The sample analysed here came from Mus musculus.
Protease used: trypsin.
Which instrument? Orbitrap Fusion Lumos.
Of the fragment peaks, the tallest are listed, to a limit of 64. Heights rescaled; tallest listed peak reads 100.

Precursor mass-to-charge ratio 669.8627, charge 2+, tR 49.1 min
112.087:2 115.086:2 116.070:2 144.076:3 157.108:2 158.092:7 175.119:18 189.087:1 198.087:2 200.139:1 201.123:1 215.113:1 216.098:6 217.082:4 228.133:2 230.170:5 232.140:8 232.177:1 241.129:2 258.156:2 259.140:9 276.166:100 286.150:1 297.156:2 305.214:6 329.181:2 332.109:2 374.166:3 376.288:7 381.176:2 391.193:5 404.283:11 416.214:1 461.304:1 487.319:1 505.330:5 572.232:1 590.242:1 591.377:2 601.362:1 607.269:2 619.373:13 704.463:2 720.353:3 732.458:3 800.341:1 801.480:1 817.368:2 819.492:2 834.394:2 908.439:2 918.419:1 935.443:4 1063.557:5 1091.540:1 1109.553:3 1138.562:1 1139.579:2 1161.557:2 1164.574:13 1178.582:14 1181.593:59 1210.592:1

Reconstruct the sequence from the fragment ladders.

Precursor m/z = 669.8627, charge = 2+, neutral mass = 1337.711 Da.

y ions in order from the C-terminus, measured from water plus a proton (19.018):
y1 175.119: +156.101 = R
y2 276.166: +101.047 = T
y3 391.193: +115.027 = D
y5 607.269: +216.076 = a gap that may be D + T, or E + S (this step gives no order)
y6 720.353: +113.084 = L/I
y7 834.394: +114.041 = N
y8 935.443: +101.049 = T
Gap between the last y ion and the whole peptide (MH+): 403.28 = V with the terminal +304.21

b series read N-terminus first; origin at a proton (1.007):
b1 404.283: +403.276 = V with the terminal +304.21
b2 505.330: +101.047 = T
b3 619.373: +114.043 = N
b4 732.458: +113.085 = L/I
b5 819.492: +87.034 = S
b7 1063.557: +244.065 = a gap that may be D + E (this step gives no order)
Spacing between the final b ion and MH+ minus water: 257.15 = a gap that may be R + T (this step gives no order)

The complement of y 391.193 lies 129.04 from b 819.492: E

Calculated mass 1337.711 Da; matched peptide (tmtpro)-VTNLSEDTR. Caveat: nothing in these steps tells L from I.

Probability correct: 99%
Ions assigned:
y1+	175.119
y2+	276.166
y3+	391.193
y5+	607.269
y6+	720.353
y7+	834.394
y8+	935.443
b1+	404.283
b2+	505.330
b3+	619.373
b4+	732.458
b5+	819.492
b7+	1063.557
y1-H2O+	157.108
y1-NH3+	158.092
y2-H2O+	258.156
y2-NH3+	259.140
y3-NH3+	374.166
y5-NH3+	590.242
y7-NH3+	817.368
y8-NH3+	918.419
b2-H2O+	487.319
b3-H2O+	601.362
b5-H2O+	801.480
a1+	376.288
a3+	591.377
a4+	704.463
internal-SE-CO	189.087
internal-TN-H2O	198.087
internal-NL-CO	200.139
internal-LS	201.123
internal-TN	216.098
internal-SE	217.082
internal-NL	228.133
internal-TNL	329.181
internal-SED	332.109
internal-TNLS	416.214
imm. R-NH3	112.087
cleaved tag	305.214